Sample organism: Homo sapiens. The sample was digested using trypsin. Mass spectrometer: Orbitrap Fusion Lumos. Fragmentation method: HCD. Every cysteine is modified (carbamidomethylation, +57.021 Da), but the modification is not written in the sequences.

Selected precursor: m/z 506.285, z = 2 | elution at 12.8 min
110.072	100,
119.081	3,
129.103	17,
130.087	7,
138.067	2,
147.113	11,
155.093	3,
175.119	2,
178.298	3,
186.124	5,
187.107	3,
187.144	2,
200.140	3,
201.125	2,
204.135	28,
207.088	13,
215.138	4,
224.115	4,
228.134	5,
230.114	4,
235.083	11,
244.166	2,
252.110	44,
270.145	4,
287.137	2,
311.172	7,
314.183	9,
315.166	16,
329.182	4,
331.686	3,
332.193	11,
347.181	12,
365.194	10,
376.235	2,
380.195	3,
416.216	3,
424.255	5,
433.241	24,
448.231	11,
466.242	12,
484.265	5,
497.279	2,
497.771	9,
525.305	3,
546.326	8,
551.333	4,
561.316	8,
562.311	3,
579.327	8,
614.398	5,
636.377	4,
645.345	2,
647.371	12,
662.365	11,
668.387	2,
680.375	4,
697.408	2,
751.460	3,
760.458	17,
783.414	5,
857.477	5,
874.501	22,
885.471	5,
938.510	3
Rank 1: HNLTITQGK
Conf.: 0.99
Chemical formula: C43H74N14O14; Theoretical neutral mass: 1010.5509 Da; Intensity explained: 84%; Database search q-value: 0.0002; Source protein: Insulin receptor (INSR, P06213); Species: Homo sapiens; Precursor neutral mass: 1010.555 Da; Order taken from the database: none
Identified fragments:
110.072 imm H
252.110 b2
204.135 y2
433.241 y4
874.501 y8
129.103 y1-H2O
760.458 y7
315.166 y3-NH3
347.181 b3-H2O
647.371 y6
466.242 b4
147.113 y1
662.365 b6-H2O
448.231 b4-H2O
235.083 b2-NH3
332.193 y3
365.194 b3
497.771 prec-NH3²⁺
314.183 y3-H2O
561.316 b5-H2O
546.326 y5
579.327 b5
130.087 y1-NH3
311.172 int(NLT-H2O)
186.124 y2-H2O
228.134 int(NL)
857.477 y8-NH3
680.375 b6
329.182 int(NLT)
215.138 int(LT)
230.114 int(TQ)
224.115 a2
551.333 a5
416.216 y4-NH3
200.140 int(NL-CO)
331.686 b6-H2O²⁺
187.107 y2-NH3
187.144 int(LT-CO)
287.137 int(TQG)
497.279 prec-H2O²⁺